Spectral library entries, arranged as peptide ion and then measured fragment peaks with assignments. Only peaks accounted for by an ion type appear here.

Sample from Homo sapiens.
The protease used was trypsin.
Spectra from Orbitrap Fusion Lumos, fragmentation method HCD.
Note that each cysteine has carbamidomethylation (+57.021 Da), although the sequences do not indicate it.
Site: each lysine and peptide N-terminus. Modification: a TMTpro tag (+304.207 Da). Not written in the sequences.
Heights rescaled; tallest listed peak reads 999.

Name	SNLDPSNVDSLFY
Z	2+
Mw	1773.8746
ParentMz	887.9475
120.081 = 166 "imm. F"
329.149 = 94 "y2"
506.290 = 74 "b2"
619.374 = 120 "b3"
734.401 = 999 "b4"
900.474 = 45 "b6-H2O"
918.485 = 97 "b6"
1032.528 = 164 "b7"
1131.596 = 71 "b8"
1315.644 = 124 "b10-H2O"
Confidence: secure, 99%

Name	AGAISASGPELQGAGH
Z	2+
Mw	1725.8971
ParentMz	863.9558
156.077 = 999 "y1"
213.098 = 694 "y2"
341.157 = 757 "y4"
376.252 = 507 "b1"
617.395 = 506 "b4"
919.516 = 609 "b8"
1145.612 = 560 "b10"
Confidence: probable, 90%

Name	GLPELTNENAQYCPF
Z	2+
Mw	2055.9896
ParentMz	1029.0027
136.076 = 96 "imm. Y"
200.103 = 51 "internal-AQ"
216.098 = 38 "internal-TN"
244.093 = 50 "internal-NE"
258.091 = 55 "internal-CP"
263.139 = 999 "y2"
292.129 = 46 "internal-QY"
305.214 = 46 "whole tag"
314.146 = 59 "internal-NAQ"
324.101 = 55 "internal-YC"
358.136 = 49 "internal-NEN"
362.236 = 133 "b1"
405.159 = 120 "y3-H2O"
423.170 = 260 "y3"
447.325 = 125 "a2"
452.160 = 48 "internal-QYC"
475.320 = 524 "b2"
673.420 = 49 "a4"
701.416 = 365 "b4"
786.506 = 49 "a5"
814.500 = 295 "b5"
897.537 = 66 "b6-H2O"
915.548 = 219 "b6"
1158.634 = 130 "b8"
1159.637 = 149 "b8 M+1"
1272.677 = 110 "b9"
1273.680 = 170 "b9 M+1"
1343.715 = 172 "b10"
1344.715 = 185 "b10 M+1"
1471.772 = 97 "b11"
1472.774 = 135 "b11 M+1"
Confidence: secure, 99%